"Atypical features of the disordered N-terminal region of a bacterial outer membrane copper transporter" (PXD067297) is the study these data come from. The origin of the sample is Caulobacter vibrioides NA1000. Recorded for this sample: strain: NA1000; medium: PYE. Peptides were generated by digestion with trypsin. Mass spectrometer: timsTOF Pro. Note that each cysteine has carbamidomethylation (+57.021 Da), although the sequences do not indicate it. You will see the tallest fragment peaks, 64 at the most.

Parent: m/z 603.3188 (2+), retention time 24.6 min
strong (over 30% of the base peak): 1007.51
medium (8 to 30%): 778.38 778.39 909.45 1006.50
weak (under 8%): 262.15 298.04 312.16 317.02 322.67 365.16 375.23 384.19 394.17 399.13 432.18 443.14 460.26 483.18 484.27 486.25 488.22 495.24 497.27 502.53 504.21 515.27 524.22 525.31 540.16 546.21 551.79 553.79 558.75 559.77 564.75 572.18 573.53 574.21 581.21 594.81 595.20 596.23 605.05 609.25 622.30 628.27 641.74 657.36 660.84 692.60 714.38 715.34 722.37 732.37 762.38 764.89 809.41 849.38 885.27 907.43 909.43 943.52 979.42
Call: VVVEGVNM[+15.9949]VSR picked at isotope +1
Match confidence: 25%
Close rivals: VVPTSSVM[+15.9949]LEK (20%)
The evidence is split between these peptides.
Ions assigned for the leading candidate:
mz,ion
262.15,y2
484.27,b5
495.24,y9-17^2+
622.30,y5
778.39,y7
907.43,y8
1006.50,y9
1007.51,y9 isotope